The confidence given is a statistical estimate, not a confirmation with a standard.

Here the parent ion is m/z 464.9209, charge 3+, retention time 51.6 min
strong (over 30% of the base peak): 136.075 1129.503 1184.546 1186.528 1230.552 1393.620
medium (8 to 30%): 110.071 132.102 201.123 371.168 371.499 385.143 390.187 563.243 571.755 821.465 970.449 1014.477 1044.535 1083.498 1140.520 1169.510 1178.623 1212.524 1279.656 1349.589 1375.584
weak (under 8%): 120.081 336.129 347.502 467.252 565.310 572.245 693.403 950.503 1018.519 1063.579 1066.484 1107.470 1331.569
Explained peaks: {"565.310": "y4", "693.403": "y5", "821.465": "y6", "950.503": "y7", "1063.579": "y8", "1178.623": "y9", "1279.656": "y10", "467.252": "y7-NH3++", "136.075": "Y immonium"}
Shortlist:
1. LTDIEQKVQRY, probability 99%
Elemental formula: C61H101N17O20
Monoisotopic mass: 1391.7409 Da
Error: -0.0 ppm
Matched intensity: 17%
Backbone bonds with an ion: 7 of 10
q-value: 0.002
From protein: E3 ubiquitin-protein ligase TRIM62 (TRIM62, Q9BVG3)
Species: Homo sapiens
Neutral mass: 1391.741 Da
Order taken from the database: V8-Y11

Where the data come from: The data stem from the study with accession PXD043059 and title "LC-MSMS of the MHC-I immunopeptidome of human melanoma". This one is from Homo sapiens. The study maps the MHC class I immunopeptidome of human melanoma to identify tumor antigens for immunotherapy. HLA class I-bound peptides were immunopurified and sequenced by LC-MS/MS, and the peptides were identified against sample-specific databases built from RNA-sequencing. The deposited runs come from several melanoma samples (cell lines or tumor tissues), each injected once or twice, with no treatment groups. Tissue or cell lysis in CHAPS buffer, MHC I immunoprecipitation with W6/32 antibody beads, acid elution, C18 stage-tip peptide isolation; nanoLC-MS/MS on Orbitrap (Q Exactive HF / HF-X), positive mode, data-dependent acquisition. Conditions of this sample: extract: MHC class I immunoprecipitated peptides. No protease was added before measurement.